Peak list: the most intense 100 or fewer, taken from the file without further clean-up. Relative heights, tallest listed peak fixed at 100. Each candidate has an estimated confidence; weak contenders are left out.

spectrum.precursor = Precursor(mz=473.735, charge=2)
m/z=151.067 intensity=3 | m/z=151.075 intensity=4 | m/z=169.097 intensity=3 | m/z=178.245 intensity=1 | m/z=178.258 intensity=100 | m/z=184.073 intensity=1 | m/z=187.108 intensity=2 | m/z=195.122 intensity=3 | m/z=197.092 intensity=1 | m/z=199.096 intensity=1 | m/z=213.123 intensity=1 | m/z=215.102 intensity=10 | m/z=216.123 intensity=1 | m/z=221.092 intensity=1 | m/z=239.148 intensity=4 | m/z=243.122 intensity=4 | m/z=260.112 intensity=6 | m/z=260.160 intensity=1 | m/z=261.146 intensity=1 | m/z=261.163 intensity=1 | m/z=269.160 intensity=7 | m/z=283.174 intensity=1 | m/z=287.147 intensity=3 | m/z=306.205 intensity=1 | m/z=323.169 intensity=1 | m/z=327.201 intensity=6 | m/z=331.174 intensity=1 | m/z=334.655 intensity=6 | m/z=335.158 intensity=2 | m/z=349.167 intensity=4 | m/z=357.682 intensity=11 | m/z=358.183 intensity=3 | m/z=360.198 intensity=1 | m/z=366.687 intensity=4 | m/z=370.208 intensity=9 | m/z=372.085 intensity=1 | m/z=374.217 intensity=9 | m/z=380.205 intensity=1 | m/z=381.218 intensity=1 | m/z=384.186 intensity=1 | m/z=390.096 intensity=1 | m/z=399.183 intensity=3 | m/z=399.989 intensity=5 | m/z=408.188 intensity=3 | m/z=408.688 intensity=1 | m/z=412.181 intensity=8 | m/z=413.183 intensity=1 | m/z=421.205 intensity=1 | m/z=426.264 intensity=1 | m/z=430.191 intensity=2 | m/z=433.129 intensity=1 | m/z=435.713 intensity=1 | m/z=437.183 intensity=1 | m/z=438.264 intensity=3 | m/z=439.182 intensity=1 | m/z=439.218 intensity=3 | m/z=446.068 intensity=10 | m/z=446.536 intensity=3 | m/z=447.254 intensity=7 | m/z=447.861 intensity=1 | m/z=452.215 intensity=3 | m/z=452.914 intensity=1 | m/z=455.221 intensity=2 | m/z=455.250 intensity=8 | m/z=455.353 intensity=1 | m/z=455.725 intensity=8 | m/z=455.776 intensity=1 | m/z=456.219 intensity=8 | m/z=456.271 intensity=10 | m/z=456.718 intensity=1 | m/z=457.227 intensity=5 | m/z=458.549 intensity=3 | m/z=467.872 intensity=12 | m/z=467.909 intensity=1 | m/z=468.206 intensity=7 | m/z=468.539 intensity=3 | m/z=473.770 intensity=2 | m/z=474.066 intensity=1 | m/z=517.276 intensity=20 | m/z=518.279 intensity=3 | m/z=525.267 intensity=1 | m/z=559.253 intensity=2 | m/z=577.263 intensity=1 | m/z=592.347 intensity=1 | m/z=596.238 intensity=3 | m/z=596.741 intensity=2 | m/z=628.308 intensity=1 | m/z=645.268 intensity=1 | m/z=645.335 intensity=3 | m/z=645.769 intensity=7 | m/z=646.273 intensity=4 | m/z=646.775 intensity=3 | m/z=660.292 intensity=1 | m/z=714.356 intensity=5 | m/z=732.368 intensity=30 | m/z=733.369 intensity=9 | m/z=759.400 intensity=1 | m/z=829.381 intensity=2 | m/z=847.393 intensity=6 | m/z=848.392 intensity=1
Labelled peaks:
269.16,y2 +HL
370.21,y3 +T
517.28,y4 +F
645.34,y5 +Q
323.17,y5++
732.37,y6 +S
366.69,y6++
847.39,y7 +D
215.10,b2 +VD
430.19,b4 +SQ
577.26,b5 +F
408.19,b7++ +TH
628.31,y5-NH3
714.36,y6-H2O
357.68,y6-H2O++
829.38,y7-H2O
197.09,b2-H2O
412.18,b4-H2O
559.25,b5-H2O
660.29,b6-H2O
399.18,b7-H2O++
187.11,a2
358.18,y6-H2O++ iso1
408.69,b7++ iso1
413.18,b4-H2O iso1
518.28,y4 iso1
733.37,y6 iso1
848.39,y7 iso1
Sequence: VDSQFTHL
Assignment confidence: high, 99%
Lower-ranked matches: none in contention
Modifications: none
Elemental formula: C42H63N11O14
Theoretical neutral mass: 945.4556 Da
Matched intensity: 33%
Backbone bonds with an ion: 7 of 7
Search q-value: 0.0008
Residues whose order the peaks leave open: none

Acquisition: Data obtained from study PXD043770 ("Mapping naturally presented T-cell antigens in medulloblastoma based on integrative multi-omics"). Biological source: Homo sapiens. Conditions of this sample: material: brain tumor tissue; clinical group: medulloblastoma; extract: HLA class I immunoprecipitation (W6/32). Protease treatment was omitted before the peptides were measured. Spectra were acquired by CID fragmentation; the instrument was Orbitrap Fusion Lumos.